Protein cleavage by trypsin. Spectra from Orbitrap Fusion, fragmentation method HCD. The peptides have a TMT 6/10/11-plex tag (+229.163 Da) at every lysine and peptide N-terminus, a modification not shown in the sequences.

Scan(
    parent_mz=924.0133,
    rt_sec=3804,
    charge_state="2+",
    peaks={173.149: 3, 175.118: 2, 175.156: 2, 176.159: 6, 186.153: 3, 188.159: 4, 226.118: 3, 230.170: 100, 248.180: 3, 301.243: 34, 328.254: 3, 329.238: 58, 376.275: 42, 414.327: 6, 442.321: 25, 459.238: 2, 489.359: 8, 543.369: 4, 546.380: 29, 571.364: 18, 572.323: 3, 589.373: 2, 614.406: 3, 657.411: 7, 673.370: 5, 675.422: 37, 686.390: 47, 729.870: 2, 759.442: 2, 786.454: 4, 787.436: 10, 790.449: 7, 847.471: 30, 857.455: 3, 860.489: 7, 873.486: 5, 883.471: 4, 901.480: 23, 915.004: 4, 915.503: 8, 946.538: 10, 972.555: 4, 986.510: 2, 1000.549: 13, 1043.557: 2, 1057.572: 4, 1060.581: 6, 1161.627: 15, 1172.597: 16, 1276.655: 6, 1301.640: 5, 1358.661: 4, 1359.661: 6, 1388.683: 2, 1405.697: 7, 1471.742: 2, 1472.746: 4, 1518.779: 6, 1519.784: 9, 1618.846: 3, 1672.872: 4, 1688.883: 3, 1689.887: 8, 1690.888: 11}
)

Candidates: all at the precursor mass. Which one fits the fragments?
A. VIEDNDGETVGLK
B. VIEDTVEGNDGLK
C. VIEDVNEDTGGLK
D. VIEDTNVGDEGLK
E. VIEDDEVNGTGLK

D; VIEDTNVGDEGLK. In terms of matched b and y ions, the counts are 14 for A, 16 for B, 14 for C, 24 for D and 14 for E.

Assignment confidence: 99%
Assigned peaks: cleaved tag (230.170), a1 (301.243), b1 (329.238), y1 (376.275), a2 (414.327), b2 (442.321), y2 (489.359), a3 (543.369), y3 (546.380), b3 (571.364), y4-H2O (657.411), y4 (675.422), b4 (686.390), a5 (759.442), b5 (787.436), y5 (790.449), y6 (847.471), a6 (873.486), b6-H2O (883.471), b6 (901.480), precursor-H2O++ (915.004), precursor-NH3++ (915.503), y7 (946.538), a7 (972.555), b7 (1000.549), y8-NH3 (1043.557), b8 (1057.572), y8 (1060.581), y9 (1161.627), b9 (1172.597), y10 (1276.655), b10 (1301.640), b11 (1358.661), b11 isotope (1359.661), y11 (1405.697), b12 (1471.742), b12 isotope (1472.746), y12 (1518.779), y12 isotope (1519.784)